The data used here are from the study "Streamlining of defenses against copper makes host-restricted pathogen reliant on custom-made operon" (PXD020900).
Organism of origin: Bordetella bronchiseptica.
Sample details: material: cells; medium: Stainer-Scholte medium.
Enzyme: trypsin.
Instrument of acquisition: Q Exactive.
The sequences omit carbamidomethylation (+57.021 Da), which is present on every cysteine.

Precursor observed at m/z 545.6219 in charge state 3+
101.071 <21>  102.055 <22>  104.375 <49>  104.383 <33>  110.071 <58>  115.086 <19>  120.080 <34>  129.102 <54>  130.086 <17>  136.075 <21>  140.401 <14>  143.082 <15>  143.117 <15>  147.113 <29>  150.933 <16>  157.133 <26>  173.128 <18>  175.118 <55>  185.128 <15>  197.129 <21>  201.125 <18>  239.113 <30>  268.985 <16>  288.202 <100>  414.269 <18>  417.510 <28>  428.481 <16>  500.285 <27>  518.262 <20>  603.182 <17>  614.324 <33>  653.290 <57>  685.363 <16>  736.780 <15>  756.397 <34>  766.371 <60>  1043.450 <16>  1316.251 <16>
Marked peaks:
ion	m/z
y1	175.118
y2	288.202
y4	500.285
y5	614.324
y6	685.363
y7	756.397
b2	239.113
b6	653.290
b7	766.371
internal AA-CO	115.086
internal AA	143.082
internal LA-CO	157.133
internal LA	185.128
Imm-H	110.071
Best hit: THLDADLLAANPDLR
Reliability: 0.99
Molecular formula: C70H115N21O24
Error: +0.9 ppm
Matched intensity: 50%
Bonds covered: 9 of 14
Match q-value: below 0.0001
Neutral mass: 1633.844 Da